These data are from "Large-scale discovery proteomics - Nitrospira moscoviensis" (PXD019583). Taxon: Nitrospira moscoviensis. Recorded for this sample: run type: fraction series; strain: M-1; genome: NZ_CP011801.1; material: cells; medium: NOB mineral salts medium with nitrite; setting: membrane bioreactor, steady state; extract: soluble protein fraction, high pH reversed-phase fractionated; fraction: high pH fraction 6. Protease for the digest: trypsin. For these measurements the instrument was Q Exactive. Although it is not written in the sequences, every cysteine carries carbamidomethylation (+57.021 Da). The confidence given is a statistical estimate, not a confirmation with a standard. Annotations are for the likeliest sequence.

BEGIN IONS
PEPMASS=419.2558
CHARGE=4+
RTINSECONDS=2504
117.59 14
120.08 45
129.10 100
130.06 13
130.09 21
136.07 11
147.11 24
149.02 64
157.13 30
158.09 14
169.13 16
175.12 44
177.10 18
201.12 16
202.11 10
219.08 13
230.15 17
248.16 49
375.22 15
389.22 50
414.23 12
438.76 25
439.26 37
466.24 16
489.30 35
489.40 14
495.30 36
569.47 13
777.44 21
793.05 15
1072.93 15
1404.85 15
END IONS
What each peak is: 147.11 is y1; 248.16 is y2; 489.30 is y5; 777.44 is b8; 389.22 is b8++; 438.76 is b9++; 495.30 is b10++; 129.10 is y1-H2O; 130.09 is y1-NH3; 230.15 is y2-H2O
ID: AKQAGLAHVLPVGAITK (confidence 0.90)
Modifications: none | Formula: C76H132N22O20 | Calculated mass: 1672.9988 Da | Precursor error: -2.8 ppm | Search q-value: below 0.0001 | Protein's organism: Nitrospira moscoviensis | Neutral mass: 1672.994 Da | Residues the ladder does not order: A1-H8, P11-V12, G13-I15